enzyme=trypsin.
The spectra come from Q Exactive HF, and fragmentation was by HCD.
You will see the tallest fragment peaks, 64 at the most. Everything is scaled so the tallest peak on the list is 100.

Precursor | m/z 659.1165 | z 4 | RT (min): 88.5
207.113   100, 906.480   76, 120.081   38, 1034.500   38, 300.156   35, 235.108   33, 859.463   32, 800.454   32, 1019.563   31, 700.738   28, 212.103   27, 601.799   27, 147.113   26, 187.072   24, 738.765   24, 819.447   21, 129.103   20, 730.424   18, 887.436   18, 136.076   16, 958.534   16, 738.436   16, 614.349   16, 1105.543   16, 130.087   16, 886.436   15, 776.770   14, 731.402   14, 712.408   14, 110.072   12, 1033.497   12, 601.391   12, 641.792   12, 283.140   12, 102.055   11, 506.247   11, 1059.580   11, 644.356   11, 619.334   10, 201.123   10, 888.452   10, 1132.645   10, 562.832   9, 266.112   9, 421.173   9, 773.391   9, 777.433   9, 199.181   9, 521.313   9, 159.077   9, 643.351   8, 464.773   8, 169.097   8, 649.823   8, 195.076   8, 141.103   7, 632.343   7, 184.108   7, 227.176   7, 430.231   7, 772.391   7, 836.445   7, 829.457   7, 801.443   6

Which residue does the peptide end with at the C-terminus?
K (lysine).

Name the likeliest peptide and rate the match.
  SFADLPHRPLLVDLTVEEGQRLK - confident, 99%

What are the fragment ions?
102.055 [E immonium]; 110.072 [H immonium]; 120.081 [F immonium]; 129.103 [y1-H2O]; 130.087 [y1-NH3]; 147.113 [y1]; 199.181 [int(LL-CO)]; 201.123 [int(TV)]; 207.113 [a2]; 227.176 [int(LL)]; 235.108 [b2]; 421.173 [b4]; 430.231 [y7++]; 644.356 [y11++]; 700.738 [y18+++]; 712.408 [y6-H2O]; 730.424 [y6]; 731.402 [b13++]; 738.436 [y19+++]; 738.765 [y19+++ 13C]; 776.770 [y20+++]; 800.454 [y21+++]; 829.457 [b15-H2O++]; 859.463 [y7]; 958.534 [y8]; 1059.580 [y9]
Apparently also in the isolation window: GELLSSLLTEEK/2 at m/z 659.86, with 187.072 [b2]; 300.156 [b3]; 506.247 [y4]; 619.334 [y5]; 819.447 [y7]; 906.480 [y8]; 1019.563 [y9]; 1132.645 [y10]